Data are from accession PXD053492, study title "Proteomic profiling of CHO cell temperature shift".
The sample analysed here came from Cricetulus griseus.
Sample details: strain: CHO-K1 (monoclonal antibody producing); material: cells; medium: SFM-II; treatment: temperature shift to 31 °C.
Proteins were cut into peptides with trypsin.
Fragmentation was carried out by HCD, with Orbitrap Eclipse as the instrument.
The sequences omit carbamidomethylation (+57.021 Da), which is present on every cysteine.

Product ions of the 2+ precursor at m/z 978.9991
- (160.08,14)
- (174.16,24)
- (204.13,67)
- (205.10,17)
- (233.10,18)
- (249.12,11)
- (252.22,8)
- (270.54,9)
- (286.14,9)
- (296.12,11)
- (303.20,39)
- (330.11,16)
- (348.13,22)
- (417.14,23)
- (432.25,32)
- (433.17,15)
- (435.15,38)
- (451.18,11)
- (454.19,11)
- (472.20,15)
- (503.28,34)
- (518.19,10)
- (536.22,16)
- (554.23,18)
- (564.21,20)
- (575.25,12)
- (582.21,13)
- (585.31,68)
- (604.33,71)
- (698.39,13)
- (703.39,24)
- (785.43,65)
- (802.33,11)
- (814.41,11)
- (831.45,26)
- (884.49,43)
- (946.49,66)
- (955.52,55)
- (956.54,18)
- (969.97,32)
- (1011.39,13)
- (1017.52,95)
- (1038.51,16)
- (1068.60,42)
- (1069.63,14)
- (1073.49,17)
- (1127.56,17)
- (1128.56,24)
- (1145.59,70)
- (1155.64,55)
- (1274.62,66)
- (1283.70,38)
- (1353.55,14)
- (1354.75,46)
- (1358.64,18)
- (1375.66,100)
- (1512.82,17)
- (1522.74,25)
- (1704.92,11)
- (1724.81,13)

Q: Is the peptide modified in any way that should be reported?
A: No.

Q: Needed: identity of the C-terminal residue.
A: Arginine, i.e. R.

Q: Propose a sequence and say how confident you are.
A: MPSESAAQSLAVSLPNQAR (90%)

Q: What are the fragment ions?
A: [(472.20, "PSESA internal"), (585.31, "y5"), (698.39, "y6"), (785.43, "y7"), (802.33, "b8"), (884.49, "y8"), (955.52, "y9"), (1068.60, "y10"), (1073.49, "b11"), (1155.64, "y11"), (1283.70, "y12"), (1354.75, "y13"), (1512.82, "y15")]
Likely co-fragmented peptide: MTDSFTEQADQVTAEVGK, 2+, precursor 978.94. Ions: y2 204.13, b2 233.10, y3 303.20, y4 432.25, b4 435.15, y5 503.28, y6 604.33, y7 703.39, y9 946.49, y10 1017.52, y12 1274.62, b12 1353.55, y13 1375.66, y14 1522.74